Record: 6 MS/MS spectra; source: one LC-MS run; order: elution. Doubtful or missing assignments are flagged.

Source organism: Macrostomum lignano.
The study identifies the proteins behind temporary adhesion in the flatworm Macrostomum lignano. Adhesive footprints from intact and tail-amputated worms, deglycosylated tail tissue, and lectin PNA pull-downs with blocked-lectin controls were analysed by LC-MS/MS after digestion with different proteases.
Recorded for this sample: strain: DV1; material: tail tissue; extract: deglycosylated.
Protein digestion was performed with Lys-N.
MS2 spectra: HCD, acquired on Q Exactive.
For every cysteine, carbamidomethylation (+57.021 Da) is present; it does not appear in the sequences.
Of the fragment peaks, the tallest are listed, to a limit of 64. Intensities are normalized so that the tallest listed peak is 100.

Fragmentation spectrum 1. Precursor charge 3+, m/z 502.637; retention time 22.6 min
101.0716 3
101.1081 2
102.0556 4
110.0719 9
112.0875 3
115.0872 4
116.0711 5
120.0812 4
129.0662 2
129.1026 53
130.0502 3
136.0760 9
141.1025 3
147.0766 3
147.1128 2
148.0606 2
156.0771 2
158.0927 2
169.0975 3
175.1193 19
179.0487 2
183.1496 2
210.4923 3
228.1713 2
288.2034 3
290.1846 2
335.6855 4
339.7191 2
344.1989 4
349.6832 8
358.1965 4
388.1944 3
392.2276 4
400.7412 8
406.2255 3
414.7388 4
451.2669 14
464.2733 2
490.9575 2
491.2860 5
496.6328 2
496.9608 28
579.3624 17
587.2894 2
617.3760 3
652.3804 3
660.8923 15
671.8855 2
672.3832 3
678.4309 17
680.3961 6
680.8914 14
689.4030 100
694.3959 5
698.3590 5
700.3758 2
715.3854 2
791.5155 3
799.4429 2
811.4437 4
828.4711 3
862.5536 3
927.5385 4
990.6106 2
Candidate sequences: {"KGSSRQAIVKYLR": 0.99}
Modifications: none | Chemical formula: C66H116N22O18 | Calculated monoisotopic mass: 1504.8838 Da | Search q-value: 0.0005
Interpreted peaks:
mz,ion
101.07,Imm-Q
101.11,a(1)
112.09,Imm-R-NH3
136.08,Imm-Y
158.09,y(1)-NH3
169.10,b(2)-NH3
175.12,y(1)
228.17,VK internal
288.20,y(2)
290.18,y(4)^2
339.72,y(5)^2
349.68,b(7)-NH3^2
358.20,b(7)^2
388.19,GSSR internal
406.23,b(8)-NH3^2
414.74,b(8)^2
451.27,y(3)
464.27,b(9)^2
496.63,p-H2O^3
496.96,p-NH3^3
579.36,y(4)
617.38,y(10)^2
652.38,y(11)-NH3^2
660.89,y(11)^2
678.43,y(5)
680.40,y(12)-H2O^2
680.89,y(12)-NH3^2
689.40,y(12)^2
698.36,b(7)-NH3
715.39,b(7)
791.52,y(6)
811.44,b(8)-NH3
828.47,b(8)
862.55,y(7)
927.54,b(9)
990.61,y(8)

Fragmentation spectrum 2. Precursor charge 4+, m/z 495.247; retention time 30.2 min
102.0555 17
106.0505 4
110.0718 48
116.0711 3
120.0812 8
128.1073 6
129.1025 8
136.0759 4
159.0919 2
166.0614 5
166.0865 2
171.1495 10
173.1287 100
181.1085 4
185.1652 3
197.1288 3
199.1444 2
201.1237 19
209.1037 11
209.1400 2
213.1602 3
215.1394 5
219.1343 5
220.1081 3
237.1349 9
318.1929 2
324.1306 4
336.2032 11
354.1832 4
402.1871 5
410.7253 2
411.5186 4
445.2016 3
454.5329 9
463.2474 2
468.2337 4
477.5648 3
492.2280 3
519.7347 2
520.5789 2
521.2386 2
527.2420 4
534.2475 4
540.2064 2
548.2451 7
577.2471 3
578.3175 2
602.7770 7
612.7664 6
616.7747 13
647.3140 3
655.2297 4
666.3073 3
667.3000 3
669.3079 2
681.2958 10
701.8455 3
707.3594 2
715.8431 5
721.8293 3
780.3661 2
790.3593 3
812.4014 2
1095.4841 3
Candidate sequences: {"SLVVHADTDDLGRGGHELS": 0.90}
Modifications: none | Chemical formula: C82H132N26O31 | Calculated monoisotopic mass: 1976.9552 Da | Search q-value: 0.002
Interpreted peaks:
mz,ion
102.06,Imm-E
106.05,y(1)
110.07,Imm-H
171.15,VV-CO internal
173.13,a(2)
181.11,HA-CO internal
185.17,LV-CO internal
199.14,VV internal
201.12,b(2)
209.10,HA internal
209.14,VH-CO internal
213.16,LV internal
219.13,y(2)
237.13,VH internal
324.13,HAD internal
336.20,VVH internal
463.25,y(9)^2
527.24,b(10)^2
721.83,y(14)^2
790.36,y(15)^2
812.40,y(8)

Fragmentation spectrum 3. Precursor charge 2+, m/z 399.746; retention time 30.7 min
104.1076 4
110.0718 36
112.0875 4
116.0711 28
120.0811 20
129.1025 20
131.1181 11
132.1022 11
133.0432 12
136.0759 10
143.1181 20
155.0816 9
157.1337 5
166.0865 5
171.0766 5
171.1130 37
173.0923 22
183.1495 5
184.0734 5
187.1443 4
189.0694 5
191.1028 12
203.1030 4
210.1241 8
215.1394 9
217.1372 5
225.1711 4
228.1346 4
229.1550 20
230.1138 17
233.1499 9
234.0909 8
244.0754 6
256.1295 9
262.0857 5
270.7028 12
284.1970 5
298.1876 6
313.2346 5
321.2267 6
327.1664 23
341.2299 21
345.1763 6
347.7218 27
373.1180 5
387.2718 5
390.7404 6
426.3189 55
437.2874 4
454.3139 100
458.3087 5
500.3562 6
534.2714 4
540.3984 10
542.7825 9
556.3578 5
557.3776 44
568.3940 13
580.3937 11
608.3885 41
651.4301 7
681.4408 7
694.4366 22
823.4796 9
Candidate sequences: {"RIALPGTA": 0.70}
Interpreted peaks:
mz,ion
112.09,Imm-R-NH3
173.09,y(2)-H2O
191.10,y(2)
230.11,y(3)-H2O
256.13,PGT internal
313.23,a(3)
327.17,y(4)-H2O
341.23,b(3)
345.18,y(4)
390.74,p-H2O^2
426.32,a(4)
437.29,b(4)-NH3
454.31,b(4)
580.39,a(6)
608.39,b(6)

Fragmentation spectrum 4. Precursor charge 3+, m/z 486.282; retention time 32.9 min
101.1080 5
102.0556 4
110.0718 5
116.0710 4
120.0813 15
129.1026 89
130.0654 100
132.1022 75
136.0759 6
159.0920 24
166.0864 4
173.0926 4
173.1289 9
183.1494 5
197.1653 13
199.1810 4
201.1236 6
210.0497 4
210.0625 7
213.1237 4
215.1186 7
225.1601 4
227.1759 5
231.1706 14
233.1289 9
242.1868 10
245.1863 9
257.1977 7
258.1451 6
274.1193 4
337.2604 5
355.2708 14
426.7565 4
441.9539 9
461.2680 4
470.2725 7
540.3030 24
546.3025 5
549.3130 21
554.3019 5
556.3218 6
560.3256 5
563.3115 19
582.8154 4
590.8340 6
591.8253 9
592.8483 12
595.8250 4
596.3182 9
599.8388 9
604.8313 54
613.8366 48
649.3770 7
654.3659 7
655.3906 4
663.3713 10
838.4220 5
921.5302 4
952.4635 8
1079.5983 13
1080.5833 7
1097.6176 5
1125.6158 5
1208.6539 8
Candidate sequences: {"KKNPREVSWTVL": 0.99}
Modifications: none | Chemical formula: C66H109N19O18 | Calculated monoisotopic mass: 1455.8198 Da | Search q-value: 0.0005
Interpreted peaks:
mz,ion
101.11,a(1)
102.06,Imm-E
129.10,b(2)^2
132.10,y(1)
159.09,Imm-W
173.13,TV-CO internal
201.12,TV internal
231.17,y(2)
257.20,b(2)
274.12,SW internal
426.76,b(7)^2
461.27,b(8)-H2O^2
470.27,b(8)^2
554.30,b(9)-H2O^2
563.31,b(9)^2
604.83,b(10)-H2O^2
613.84,b(10)^2
654.37,b(11)-H2O^2
663.37,b(11)^2
921.53,b(8)-H2O
1097.62,a(9)
1125.62,b(9)
1208.65,b(10)-H2O

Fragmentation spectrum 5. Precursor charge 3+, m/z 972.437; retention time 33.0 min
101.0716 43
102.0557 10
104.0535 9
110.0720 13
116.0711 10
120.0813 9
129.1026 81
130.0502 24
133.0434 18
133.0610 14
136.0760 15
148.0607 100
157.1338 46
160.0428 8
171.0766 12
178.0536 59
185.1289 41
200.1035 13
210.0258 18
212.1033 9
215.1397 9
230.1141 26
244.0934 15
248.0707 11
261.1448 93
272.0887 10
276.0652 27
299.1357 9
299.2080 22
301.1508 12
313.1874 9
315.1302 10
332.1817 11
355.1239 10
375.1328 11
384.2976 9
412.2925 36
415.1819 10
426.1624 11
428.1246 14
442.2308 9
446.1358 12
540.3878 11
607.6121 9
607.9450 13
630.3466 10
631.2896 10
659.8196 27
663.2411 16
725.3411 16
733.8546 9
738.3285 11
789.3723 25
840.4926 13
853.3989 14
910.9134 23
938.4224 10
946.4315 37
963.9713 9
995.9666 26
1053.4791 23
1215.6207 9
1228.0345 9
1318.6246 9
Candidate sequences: {"KAVIKNADM[Oxidation]SEDMQQDAVDCSTQALE via the M+2 peak": 0.90, "KAVIKNADM[Oxidation]SEDMQQDAVDCSTQ[Deamidated]ALE via the M+1 peak": 0.05}
Modifications: oxidation on M9 | Chemical formula: C116H193N33O48S3 | Calculated monoisotopic mass: 2912.2838 Da | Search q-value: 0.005
Interpreted peaks (top candidate):
mz,ion
101.07,Imm-Q
102.06,Imm-E
104.05,Imm-M
130.05,y(1)-H2O
133.04,Imm-C(cam)
148.06,y(1)
157.13,AL-CO internal
185.13,AL internal
200.10,QA internal
212.10,TQ-H2O internal
230.11,TQ internal
244.09,QD internal
248.07,CS internal
261.14,y(2)
276.07,DC internal
299.21,b(3)
301.15,TQA internal
313.19,QAL internal
315.13,QDA internal
332.18,y(3)
375.13,DMQ internal
384.30,a(4)
412.29,b(4)
442.23,y(4)-H2O
540.39,b(5)
631.29,y(6)-NH3
659.82,b(12)^2
725.34,b(13)^2
789.37,b(14)^2
840.49,b(8)
853.40,b(15)^2
910.91,b(16)^2
946.43,b(17)^2
995.97,b(18)^2
1053.48,b(19)^2
1318.62,b(12)

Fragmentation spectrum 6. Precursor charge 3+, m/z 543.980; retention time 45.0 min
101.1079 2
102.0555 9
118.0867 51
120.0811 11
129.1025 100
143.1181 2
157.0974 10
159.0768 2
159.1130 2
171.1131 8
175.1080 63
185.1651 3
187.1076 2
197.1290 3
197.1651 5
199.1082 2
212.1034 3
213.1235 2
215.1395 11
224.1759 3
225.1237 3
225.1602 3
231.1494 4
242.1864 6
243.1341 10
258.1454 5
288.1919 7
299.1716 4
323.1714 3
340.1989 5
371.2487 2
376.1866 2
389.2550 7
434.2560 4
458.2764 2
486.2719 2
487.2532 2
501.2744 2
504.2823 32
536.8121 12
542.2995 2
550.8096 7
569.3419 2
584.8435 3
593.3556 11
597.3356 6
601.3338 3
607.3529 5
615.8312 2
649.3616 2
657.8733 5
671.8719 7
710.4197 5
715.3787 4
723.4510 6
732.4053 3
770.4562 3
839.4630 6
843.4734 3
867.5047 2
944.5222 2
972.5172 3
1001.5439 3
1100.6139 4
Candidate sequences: {"KLFDPNKTGVIELGV": 0.99}
Modifications: none | Chemical formula: C75H124N18O22 | Calculated monoisotopic mass: 1628.9138 Da | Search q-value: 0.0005 | Protein's organism: Macrostomum lignano
Interpreted peaks:
mz,ion
101.11,a(1)
102.06,Imm-E
118.09,y(1)
120.08,Imm-F
143.12,LG-CO internal
157.10,y(2)-H2O
159.08,TG internal
171.11,LG internal
175.11,y(2)
212.10,PN internal
215.14,IE-CO internal
224.18,b(2)-H2O
225.12,IE-H2O internal
225.16,b(2)-NH3
242.19,b(2)
243.13,IE internal
258.15,TGV internal
288.19,y(3)
340.20,PNK internal
371.25,b(3)-H2O
376.19,LFD internal
389.26,b(3)
458.28,y(9)^2
486.27,b(4)-H2O
487.25,b(4)-NH3
501.27,b(9)^2
504.28,b(4)
542.30,b(10)-NH3^2
550.81,b(10)^2
597.34,PNKTGV internal
601.33,b(5)
607.35,b(11)^2
671.87,b(12)^2
715.38,b(6)
843.47,b(7)
944.52,b(8)
1001.54,b(9)
1100.61,b(10)